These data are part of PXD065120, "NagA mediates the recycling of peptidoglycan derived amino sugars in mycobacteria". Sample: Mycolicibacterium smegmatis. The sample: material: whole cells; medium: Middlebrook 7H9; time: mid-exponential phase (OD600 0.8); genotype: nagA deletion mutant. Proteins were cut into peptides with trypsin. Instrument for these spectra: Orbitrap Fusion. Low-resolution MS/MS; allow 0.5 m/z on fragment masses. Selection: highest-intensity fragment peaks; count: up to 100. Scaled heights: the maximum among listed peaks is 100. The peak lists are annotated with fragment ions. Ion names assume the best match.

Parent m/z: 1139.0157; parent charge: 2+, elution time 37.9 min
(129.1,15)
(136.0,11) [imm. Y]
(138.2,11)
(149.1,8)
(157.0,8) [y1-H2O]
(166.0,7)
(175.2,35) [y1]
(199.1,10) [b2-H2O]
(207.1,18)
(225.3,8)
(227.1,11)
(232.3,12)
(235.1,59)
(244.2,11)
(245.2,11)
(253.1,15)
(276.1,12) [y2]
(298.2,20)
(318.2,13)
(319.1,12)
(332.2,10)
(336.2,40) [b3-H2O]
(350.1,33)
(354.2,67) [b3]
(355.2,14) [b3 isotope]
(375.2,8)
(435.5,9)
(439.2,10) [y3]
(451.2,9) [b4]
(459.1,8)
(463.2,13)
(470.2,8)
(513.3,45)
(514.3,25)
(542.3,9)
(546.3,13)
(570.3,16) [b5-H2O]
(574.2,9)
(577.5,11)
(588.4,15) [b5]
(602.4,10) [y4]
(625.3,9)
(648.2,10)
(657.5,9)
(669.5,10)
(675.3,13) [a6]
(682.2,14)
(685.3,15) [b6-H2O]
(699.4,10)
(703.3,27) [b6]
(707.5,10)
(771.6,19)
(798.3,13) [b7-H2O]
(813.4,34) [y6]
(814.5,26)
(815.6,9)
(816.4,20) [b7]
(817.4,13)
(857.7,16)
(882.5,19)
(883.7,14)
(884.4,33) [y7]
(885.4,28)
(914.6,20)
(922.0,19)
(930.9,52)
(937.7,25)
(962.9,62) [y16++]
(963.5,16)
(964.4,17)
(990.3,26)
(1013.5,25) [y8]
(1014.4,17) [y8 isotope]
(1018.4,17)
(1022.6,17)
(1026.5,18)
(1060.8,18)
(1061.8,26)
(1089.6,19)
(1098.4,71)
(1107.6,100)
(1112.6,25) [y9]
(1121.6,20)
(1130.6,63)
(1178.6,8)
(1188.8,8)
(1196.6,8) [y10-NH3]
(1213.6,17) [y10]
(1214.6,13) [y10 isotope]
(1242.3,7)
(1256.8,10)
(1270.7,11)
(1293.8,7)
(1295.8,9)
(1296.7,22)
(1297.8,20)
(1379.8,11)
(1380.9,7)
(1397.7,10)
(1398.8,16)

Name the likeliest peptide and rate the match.
ESHPHDITM(+15.99)TVEAPNYYTR
Probability: 0.99

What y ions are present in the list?
y1, y2, y3, y4, y6, y7, y8, y9, y10 and y16.

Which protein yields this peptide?
Inosine-5'-monophosphate dehydrogenase (guaB, I7G4D6), residues 546 to 564.

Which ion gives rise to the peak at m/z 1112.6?
The peak at m/z 1112.6 is y9: the last 9 residues (VEAPNYYTR), charge 1+.

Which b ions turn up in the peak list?
b3, b4, b5, b6 and b7.